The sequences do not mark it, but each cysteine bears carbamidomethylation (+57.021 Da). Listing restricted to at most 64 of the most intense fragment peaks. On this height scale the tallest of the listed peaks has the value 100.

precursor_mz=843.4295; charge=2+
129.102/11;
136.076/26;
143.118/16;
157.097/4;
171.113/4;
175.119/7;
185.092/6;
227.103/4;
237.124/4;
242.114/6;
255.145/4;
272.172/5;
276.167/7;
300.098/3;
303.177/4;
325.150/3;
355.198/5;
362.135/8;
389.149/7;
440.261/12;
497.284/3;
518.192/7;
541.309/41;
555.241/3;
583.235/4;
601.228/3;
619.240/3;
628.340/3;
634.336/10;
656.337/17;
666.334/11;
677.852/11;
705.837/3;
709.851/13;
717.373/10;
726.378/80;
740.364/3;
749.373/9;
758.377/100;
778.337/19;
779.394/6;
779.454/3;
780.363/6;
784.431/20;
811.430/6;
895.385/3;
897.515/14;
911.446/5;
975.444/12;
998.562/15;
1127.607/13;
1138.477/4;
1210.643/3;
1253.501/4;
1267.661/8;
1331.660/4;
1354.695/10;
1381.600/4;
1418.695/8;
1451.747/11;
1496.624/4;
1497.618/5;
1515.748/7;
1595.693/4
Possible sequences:
* GIPSGM(ox)ETLKDTPAPR - very strong, 99%
Elemental formula: C71H120N20O25S | Calculated mass: 1684.8454 Da | Precursor mass error: -0.6 ppm | Matched intensity: 73% | Bonds covered: 12 of 15 | From protein: Sulfotransferase 1A1 (SULT1A1, P50225) | Order not shown by the fragments: G1-I2, G5-M6, P13-A14
Fragment assignments: 143.118 a2, 157.097 internal-PS-CO, 171.113 b2, 175.119 y1, 185.092 internal-PS, 242.114 internal-PSG, 255.145 y2-NH3, 272.172 y2, 355.198 b4, 389.149 internal-PSGM(ox), 440.261 y4, 518.192 internal-PSGM(ox)E, 541.309 y5, 619.240 internal-PSGM(ox)ET, 634.336 y12-CH4SO^2+, 656.337 y6, 666.334 y12^2+, 677.852 y13-CH4SO^2+, 709.851 y13^2+, 726.378 y14-CH4SO^2+, 749.373 y14-H2O^2+, 758.377 y14^2+, 784.431 y7, 811.430 p-CH4SO^2+, 897.515 y8, 998.562 y9, 1127.607 y10, 1210.643 y11-CH4SO, 1267.661 y12-CH4SO, 1331.660 y12, 1354.695 y13-CH4SO, 1418.695 y13, 1451.747 y14-CH4SO, 1515.748 y14

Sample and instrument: organism=Homo sapiens. Sample details: clinical group: histologically normal; time: fetal; material: gut; extract: basic reversed-phase peptide fractionation; method: basic reversed-phase fractionation, LTQ Orbitrap Elite; fraction: 05. Fragmentation was done with HCD.